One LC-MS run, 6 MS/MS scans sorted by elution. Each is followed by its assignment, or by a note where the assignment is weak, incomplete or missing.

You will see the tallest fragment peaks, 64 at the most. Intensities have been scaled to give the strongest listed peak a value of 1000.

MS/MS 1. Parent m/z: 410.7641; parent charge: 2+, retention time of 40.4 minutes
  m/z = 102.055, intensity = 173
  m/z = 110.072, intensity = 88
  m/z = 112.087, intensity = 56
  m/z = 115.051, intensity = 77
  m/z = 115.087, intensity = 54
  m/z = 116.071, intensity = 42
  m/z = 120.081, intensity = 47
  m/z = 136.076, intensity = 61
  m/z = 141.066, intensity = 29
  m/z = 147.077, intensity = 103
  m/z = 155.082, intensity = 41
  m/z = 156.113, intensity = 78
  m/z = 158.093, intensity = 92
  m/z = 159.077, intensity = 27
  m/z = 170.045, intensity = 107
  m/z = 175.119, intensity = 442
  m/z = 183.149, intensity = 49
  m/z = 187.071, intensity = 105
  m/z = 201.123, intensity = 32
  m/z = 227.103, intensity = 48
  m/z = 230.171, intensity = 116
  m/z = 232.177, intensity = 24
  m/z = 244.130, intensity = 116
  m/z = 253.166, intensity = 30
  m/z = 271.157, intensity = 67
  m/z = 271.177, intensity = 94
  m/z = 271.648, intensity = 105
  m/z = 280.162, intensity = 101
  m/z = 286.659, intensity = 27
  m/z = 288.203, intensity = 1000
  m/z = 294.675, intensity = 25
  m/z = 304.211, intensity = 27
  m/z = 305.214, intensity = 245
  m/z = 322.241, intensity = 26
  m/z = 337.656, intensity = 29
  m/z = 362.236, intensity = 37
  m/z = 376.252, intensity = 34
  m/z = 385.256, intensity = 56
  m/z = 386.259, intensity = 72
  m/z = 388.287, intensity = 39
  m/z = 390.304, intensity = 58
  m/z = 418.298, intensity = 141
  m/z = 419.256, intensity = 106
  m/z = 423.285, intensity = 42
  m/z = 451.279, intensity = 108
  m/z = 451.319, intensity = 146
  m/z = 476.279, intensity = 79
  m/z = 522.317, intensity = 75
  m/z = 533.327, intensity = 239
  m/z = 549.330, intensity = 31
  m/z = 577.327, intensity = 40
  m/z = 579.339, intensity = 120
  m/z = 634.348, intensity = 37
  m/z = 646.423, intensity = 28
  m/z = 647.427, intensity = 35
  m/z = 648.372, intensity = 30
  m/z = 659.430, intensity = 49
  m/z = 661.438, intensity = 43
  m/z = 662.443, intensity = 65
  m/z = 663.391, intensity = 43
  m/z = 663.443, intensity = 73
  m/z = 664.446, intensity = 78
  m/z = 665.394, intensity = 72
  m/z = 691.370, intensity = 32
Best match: no confident match
Observed mass: 819.514 Da

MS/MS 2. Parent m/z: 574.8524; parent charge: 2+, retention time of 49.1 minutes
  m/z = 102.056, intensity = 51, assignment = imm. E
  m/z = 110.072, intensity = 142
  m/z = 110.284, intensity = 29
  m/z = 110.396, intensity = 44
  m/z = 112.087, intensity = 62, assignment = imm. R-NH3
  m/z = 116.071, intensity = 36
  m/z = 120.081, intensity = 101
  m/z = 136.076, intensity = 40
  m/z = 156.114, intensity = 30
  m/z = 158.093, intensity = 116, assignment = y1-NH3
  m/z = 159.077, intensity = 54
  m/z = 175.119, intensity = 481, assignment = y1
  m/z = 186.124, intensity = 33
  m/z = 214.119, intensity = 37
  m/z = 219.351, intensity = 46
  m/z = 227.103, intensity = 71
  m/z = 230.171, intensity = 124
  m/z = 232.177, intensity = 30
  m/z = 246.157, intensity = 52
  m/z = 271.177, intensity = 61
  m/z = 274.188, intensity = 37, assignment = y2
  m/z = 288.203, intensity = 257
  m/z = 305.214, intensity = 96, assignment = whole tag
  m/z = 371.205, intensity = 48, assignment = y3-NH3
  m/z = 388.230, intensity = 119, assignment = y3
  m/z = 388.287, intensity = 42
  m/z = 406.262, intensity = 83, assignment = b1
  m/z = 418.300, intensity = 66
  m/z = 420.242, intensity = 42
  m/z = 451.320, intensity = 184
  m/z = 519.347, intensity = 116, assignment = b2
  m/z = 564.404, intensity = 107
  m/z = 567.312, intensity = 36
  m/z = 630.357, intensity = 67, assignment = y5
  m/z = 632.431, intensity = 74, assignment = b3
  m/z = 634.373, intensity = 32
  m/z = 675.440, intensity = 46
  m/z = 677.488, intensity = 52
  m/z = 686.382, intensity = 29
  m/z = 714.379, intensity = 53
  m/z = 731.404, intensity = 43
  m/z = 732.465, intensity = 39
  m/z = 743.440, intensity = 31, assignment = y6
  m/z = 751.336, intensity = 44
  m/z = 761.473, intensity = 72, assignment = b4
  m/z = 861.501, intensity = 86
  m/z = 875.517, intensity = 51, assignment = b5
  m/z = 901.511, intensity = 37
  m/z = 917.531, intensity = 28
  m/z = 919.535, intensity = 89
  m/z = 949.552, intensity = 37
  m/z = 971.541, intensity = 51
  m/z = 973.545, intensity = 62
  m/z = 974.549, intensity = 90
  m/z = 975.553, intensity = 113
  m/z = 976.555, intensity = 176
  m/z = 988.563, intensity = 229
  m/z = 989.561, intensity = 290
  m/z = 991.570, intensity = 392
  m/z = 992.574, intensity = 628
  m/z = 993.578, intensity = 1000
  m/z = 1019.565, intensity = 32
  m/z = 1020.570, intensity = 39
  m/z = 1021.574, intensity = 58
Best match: [+304.2071]-TILENVR (medium, 75%) / something else (very low, 25%)
Observed mass: 1147.690 Da

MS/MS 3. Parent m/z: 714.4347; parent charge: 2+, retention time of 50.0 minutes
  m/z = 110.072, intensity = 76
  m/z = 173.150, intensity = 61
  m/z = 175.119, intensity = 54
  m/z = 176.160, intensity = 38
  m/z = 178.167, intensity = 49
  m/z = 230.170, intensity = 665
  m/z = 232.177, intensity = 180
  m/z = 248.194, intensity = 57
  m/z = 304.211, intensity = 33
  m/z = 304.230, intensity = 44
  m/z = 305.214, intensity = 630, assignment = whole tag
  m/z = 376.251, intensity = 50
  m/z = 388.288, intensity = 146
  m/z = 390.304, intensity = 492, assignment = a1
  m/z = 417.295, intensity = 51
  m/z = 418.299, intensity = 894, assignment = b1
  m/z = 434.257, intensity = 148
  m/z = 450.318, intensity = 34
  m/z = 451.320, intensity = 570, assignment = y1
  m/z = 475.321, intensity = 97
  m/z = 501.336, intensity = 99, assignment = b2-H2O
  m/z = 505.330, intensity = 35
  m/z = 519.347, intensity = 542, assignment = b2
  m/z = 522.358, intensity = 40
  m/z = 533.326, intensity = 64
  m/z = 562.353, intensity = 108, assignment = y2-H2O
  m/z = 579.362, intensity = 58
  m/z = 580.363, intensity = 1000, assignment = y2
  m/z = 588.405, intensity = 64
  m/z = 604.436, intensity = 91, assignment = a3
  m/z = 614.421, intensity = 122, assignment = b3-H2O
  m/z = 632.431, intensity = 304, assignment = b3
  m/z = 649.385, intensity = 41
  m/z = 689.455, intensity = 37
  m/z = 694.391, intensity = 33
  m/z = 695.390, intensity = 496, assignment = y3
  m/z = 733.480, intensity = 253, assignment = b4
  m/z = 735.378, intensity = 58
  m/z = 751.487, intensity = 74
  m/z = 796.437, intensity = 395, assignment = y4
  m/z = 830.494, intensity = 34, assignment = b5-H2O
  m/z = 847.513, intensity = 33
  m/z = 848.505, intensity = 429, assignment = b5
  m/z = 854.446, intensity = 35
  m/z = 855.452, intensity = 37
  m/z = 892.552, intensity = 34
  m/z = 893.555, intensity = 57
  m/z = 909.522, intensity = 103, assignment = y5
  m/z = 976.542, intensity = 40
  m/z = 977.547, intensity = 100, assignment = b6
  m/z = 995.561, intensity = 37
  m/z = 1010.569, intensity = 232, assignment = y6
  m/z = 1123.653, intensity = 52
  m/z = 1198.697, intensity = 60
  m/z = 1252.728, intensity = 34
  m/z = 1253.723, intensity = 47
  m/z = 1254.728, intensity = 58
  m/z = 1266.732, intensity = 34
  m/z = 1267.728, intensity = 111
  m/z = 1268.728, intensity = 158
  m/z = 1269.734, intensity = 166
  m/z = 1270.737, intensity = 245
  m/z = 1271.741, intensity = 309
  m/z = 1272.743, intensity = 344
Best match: [+304.2071]-LTITDEK[+304.2071] (low, 60%) / something else (low, 40%)
Observed mass: 1426.855 Da

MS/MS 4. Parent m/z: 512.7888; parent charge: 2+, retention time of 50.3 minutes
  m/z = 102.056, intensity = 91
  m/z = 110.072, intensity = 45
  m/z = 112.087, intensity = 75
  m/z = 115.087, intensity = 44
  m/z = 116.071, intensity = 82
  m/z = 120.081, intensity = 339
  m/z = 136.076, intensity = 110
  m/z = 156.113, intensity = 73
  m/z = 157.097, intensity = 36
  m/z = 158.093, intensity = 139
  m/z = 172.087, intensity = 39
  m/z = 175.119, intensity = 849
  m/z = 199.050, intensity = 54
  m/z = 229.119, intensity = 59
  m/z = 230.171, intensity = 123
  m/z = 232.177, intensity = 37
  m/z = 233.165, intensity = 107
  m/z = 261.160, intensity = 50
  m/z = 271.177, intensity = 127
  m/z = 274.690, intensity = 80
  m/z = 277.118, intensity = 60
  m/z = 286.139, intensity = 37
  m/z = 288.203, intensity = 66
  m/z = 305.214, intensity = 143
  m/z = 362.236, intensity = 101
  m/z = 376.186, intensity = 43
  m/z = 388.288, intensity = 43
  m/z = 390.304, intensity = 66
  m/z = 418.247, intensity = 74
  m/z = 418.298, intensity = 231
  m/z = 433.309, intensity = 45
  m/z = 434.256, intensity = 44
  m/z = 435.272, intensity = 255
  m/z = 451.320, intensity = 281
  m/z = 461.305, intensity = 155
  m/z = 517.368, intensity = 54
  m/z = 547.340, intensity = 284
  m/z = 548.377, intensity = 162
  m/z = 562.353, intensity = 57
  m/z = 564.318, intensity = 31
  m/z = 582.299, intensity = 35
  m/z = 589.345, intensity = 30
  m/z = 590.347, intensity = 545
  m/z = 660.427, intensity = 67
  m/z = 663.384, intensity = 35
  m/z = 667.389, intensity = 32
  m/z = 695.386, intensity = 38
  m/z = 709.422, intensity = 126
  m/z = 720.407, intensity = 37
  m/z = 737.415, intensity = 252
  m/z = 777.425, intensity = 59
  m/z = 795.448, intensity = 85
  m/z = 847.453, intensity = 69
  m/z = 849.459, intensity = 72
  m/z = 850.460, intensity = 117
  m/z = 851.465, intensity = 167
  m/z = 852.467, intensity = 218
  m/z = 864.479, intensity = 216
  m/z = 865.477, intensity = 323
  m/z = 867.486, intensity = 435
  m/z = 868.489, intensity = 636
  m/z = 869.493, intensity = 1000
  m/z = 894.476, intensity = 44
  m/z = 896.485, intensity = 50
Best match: unknown
Observed mass: 1023.563 Da

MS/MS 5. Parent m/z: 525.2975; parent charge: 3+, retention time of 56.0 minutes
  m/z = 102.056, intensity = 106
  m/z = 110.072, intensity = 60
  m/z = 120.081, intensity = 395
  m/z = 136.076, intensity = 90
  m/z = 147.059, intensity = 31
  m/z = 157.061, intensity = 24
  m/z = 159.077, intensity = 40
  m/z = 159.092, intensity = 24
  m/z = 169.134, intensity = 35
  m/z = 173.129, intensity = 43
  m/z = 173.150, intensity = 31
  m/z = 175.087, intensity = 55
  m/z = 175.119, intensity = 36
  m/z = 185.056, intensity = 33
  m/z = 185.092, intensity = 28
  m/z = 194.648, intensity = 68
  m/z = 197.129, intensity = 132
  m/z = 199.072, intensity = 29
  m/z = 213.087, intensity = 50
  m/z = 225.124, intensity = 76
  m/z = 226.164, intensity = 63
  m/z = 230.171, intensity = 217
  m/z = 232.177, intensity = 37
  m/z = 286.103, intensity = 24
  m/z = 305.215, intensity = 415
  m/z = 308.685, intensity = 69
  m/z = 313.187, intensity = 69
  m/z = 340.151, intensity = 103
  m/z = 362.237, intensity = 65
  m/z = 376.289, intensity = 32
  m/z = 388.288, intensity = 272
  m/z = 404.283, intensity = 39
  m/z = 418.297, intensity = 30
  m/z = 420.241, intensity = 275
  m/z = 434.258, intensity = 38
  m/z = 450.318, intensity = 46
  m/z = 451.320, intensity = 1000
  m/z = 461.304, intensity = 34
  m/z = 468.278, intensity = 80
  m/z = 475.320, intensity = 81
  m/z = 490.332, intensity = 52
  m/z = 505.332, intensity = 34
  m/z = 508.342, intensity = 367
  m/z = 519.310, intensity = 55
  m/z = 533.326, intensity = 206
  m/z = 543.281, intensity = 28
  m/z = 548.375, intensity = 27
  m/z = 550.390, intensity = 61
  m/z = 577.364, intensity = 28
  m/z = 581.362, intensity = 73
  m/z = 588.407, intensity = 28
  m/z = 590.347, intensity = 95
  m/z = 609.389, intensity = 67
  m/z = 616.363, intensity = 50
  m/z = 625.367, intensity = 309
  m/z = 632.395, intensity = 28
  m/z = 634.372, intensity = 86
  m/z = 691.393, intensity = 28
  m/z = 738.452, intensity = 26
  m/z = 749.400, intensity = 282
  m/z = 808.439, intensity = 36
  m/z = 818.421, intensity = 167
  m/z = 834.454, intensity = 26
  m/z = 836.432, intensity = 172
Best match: not identified
Observed mass: 1572.871 Da

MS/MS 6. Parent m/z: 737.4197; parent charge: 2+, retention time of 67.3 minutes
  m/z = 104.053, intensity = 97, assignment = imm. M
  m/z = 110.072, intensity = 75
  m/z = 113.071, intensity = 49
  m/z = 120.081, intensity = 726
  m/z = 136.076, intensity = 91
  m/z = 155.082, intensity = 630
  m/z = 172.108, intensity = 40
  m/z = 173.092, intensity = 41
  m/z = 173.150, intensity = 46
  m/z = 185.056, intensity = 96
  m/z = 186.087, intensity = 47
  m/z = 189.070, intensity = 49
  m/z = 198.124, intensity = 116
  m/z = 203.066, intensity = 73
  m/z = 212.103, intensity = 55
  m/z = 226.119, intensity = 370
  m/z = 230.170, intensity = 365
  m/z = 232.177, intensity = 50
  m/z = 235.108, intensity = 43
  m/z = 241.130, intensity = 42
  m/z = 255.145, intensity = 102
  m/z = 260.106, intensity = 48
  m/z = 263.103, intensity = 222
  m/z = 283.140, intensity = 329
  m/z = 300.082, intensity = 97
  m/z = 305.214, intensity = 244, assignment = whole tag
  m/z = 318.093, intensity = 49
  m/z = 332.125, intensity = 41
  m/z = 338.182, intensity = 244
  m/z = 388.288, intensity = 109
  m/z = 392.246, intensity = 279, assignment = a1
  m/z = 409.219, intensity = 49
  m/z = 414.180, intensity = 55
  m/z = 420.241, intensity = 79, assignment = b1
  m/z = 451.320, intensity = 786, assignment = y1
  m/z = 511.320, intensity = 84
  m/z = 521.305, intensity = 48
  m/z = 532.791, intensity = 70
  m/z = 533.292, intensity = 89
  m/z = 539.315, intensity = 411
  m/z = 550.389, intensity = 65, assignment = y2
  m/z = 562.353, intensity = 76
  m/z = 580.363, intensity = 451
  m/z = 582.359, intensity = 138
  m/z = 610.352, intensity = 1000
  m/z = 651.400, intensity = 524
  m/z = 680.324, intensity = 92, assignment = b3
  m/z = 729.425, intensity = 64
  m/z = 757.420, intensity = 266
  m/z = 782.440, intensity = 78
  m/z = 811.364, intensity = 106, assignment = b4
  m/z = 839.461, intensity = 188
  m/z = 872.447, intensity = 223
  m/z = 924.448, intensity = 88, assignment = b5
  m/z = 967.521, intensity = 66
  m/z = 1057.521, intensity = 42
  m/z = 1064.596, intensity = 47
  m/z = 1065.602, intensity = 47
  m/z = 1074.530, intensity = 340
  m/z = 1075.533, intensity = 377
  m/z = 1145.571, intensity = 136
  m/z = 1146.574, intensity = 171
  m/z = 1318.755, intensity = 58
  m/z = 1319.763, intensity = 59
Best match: [+304.2071]-DMEMLVK[+304.2071] (low, 50%) / something else (low, 50%)
Observed mass: 1472.825 Da

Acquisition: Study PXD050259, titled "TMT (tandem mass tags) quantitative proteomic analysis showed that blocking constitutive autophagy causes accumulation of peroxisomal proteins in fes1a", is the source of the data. Species sampled: Arabidopsis thaliana. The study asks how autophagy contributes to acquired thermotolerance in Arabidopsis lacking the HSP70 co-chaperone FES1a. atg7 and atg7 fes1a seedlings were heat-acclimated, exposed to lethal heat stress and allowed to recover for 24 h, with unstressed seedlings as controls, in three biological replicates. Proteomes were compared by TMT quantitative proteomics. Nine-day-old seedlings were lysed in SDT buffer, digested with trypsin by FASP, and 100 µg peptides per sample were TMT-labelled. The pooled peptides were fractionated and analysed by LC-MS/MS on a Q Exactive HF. Conditions of this sample: material: seedlings; medium: MS solid medium. Digestion was done with trypsin. MS2 spectra: HCD, acquired on Q Exactive HF.